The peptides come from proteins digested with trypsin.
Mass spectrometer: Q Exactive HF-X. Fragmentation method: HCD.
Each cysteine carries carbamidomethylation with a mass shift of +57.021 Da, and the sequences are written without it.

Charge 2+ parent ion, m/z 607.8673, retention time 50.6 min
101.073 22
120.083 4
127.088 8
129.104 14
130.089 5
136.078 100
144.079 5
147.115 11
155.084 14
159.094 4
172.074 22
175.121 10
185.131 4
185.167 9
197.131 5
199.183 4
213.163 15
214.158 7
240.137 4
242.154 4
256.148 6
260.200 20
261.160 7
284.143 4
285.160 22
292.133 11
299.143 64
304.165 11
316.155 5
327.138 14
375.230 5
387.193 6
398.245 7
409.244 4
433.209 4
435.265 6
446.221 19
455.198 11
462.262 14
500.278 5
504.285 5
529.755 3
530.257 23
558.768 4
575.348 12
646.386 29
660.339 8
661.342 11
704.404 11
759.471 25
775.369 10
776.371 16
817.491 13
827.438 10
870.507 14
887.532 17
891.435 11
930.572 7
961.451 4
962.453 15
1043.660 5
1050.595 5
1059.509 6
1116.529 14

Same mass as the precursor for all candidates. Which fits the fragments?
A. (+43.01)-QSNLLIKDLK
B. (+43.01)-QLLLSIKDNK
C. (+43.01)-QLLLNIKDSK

B
Matching the b and y ions to the spectrum gives 5 for A, 11 for B and 9 for C.

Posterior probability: 90%
Peaks accounted for: 101.07 is Imm-Q, 129.10 is y1-18, 130.09 is y1-17, 144.08 is a1, 147.12 is y1, 172.07 is b1, 261.16 is y2, 285.16 is b2, 398.25 is b3, 409.24 is y7(2+), 504.29 is y4, 704.40 is y6, 817.49 is y7, 930.57 is y8, 1043.66 is y9